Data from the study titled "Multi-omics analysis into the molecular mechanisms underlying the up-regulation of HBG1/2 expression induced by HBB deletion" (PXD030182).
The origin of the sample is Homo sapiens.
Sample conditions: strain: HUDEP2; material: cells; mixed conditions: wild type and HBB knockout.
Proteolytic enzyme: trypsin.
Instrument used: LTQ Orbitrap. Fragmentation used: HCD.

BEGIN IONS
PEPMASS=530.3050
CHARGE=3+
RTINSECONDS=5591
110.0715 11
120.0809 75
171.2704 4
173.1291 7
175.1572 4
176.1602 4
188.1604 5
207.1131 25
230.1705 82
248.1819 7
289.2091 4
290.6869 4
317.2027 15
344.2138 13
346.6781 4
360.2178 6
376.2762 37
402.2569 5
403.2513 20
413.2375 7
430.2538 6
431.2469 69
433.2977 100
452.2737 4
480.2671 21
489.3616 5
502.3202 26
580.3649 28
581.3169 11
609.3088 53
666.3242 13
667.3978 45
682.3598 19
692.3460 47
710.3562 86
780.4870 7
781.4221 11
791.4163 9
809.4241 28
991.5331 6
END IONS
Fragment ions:
- y1, 376.2762
- y2, 433.2977
- y3, 580.3649
- y3++, 290.6869
- y4, 667.3978
- y5, 780.4870
- b1, 317.2027
- b2, 480.2671
- b3, 609.3088
- b4, 710.3562
- b5, 809.4241
- b4-H2O, 692.3460
- b5-H2O, 791.4163
- b7-H2O, 991.5331
- a1, 289.2091
- a2, 452.2737
- a3, 581.3169
- a4, 682.3598
- Imm-F, 120.0809
- cleaved tag, 230.1705
What it could be:
1) (+229.16)-SYETVLSFGK(+229.16) | 99%
Calculated monoisotopic mass: 1587.8914 Da | Bond coverage: 9 of 9 | Species: Homo sapiens | Observed mass: 1587.893 Da